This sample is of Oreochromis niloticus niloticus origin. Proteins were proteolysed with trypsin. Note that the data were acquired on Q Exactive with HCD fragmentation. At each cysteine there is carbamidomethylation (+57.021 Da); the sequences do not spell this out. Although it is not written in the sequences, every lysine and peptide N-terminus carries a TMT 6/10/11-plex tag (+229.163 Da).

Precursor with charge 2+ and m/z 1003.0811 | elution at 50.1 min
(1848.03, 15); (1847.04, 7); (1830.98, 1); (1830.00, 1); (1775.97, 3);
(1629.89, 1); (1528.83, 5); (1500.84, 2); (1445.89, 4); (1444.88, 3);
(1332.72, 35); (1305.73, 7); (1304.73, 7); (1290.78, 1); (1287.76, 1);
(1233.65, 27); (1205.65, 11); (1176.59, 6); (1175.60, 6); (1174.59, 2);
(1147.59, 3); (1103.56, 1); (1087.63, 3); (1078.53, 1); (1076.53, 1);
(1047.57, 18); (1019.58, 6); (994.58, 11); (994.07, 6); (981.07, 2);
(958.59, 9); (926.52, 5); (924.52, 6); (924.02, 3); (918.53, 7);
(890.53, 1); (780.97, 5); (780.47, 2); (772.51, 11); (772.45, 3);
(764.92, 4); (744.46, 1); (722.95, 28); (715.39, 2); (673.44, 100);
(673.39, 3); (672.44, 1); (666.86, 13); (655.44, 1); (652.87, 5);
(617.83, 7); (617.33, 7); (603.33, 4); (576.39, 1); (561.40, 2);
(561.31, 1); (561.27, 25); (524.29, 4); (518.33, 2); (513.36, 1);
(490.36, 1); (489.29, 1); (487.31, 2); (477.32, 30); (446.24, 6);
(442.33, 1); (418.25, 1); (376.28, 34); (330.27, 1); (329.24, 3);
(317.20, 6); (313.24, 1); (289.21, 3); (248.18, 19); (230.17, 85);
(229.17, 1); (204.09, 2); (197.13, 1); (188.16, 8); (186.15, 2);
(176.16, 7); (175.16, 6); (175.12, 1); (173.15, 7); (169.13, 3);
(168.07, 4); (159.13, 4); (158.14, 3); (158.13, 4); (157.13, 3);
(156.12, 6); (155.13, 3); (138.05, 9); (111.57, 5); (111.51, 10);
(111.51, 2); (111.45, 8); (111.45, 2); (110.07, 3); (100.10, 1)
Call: SEDKEWVPVTK (confidence 99%)
Modified residues: only the fixed ones | Formula: C83[13C]12H152N17[15N]3O26 | Calculated mass: 2004.1500 Da | Intensity explained: 71% | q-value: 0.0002 | Taxon: Oreochromis niloticus | Precursor neutral mass: 2004.148 Da
Peaks accounted for: 169.13 (internal VP-28) | 197.13 (internal VP) | 230.17 (cleaved tag) | 289.21 (a1) | 317.20 (b1) | 376.28 (y1) | 418.25 (a2) | 446.24 (b2) | 477.32 (y2) | 487.31 (internal KE) | 524.29 (b5(2+)) | 561.27 (b3) | 576.39 (y3) | 617.33 (b6(2+)) | 617.83 (b6(2+)+i) | 655.44 (y4-18) | 666.86 (b7(2+)) | 673.44 (y4) | 715.39 (b8(2+)) | 722.95 (y8(2+)) | 764.92 (b9(2+)) | 772.45 (internal KEWV) | 772.51 (y5) | 780.47 (y9(2+)) | 890.53 (a4) | 918.53 (b4) | 958.59 (y6) | 994.07 (parent-18(2+)) | 994.58 (parent-18(2+)+i) | 1019.58 (a5) | 1047.57 (b5) | 1087.63 (y7) | 1205.65 (a6) | 1233.65 (b6) | 1304.73 (a7) | 1305.73 (a7+i) | 1332.72 (b7) | 1444.88 (y8) | 1445.89 (y8+i) | 1500.84 (a9) | 1528.83 (b9) | 1629.89 (b10)